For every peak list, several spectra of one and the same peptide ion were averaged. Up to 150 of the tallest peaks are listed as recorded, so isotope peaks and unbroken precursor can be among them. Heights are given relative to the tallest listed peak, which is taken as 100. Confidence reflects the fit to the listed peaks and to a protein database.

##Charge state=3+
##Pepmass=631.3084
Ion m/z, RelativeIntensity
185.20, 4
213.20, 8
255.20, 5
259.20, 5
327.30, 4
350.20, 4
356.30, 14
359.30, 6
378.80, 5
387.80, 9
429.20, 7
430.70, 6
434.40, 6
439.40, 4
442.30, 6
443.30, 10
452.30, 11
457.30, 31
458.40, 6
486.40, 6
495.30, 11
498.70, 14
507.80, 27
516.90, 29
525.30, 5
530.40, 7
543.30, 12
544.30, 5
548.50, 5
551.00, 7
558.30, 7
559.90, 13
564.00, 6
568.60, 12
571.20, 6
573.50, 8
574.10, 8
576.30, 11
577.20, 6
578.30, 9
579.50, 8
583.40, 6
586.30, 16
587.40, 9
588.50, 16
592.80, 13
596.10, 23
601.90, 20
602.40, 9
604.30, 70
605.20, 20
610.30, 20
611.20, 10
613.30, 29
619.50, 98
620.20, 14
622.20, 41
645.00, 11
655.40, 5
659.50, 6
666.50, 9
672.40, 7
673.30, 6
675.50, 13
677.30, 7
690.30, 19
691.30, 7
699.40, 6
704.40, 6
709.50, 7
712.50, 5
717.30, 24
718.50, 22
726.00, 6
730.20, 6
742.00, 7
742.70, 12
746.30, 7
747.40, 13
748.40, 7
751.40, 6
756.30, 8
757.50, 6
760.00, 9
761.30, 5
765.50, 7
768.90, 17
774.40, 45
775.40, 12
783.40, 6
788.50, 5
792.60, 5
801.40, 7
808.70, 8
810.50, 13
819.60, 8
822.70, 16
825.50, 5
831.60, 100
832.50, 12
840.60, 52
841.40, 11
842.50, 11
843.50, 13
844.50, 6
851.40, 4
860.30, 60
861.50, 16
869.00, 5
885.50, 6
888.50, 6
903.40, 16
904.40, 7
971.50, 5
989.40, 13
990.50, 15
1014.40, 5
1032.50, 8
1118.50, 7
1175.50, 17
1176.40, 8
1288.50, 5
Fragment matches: 255.20 [y2 +VH]; 356.30 [y3 +T]; 457.30 [y4 +T]; 604.30 [y5 +M(+15.99)]; 717.30 [y6 +L]; 774.40 [y7 +G]; 387.80 [y7^2]; 903.40 [y8 +E]; 452.30 [y8^2]; 1032.50 [y9 +E]; 516.90 [y9^2]; 573.50 [y10^2 +I]; 601.90 [y11^2 +G]; 675.50 [y12^2 +F]; 726.00 [y13^2 +T]; 783.40 [y14^2 +D]; 840.60 [y15^2 +N]; 213.20 [b2 +VI]; 327.30 [b3 +N]; 442.30 [b4 +D]; 543.30 [b5 +T]; 690.30 [b6 +F]; 747.40 [b7 +G]; 430.70 [b8^2 +I]; 989.40 [b9 +E]; 495.30 [b9^2]; 1118.50 [b10 +E]; 559.90 [b10^2]; 1175.50 [b11 +G]; 588.50 [b11^2]; 645.00 [b12^2 +L]; 768.90 [b14^2 +M(+15.99)T]; 819.60 [b15^2 +T]; 869.00 [b16^2 +V]; 699.40 [y6-H2O]; 756.30 [y7-H2O]; 443.30 [y8-H2O^2]; 1014.40 [y9-H2O]; 592.80 [y11-H2O^2]; 525.30 [b5-H2O]; 672.40 [b6-H2O]; 971.50 [b9-H2O]; 760.00 [b14-H2O^2]; 810.50 [b15-H2O^2]; 185.20 [a2]; 860.30 [b8 or b16-H2O^2]; 458.40 [y4 iso1]; 544.30 [b5 iso1]; 605.20 [y5 iso1]; 691.30 [b6 iso1]; 748.40 [b7 iso1]; 775.40 [y7 iso1]; 904.40 [y8 iso1]; 1176.40 [b11 iso1]
Peptide: VINDTFGIEEGLM(+15.99)TTVH (confident)
Formula: C82H130N20O29S
Calculated monoisotopic mass: 1890.9033 Da
Bonds covered: 15 of 16

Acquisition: The sample originates from Schizosaccharomyces pombe. Fragmented using CID. Fragments were measured at unit resolution, so match them within 0.5 m/z.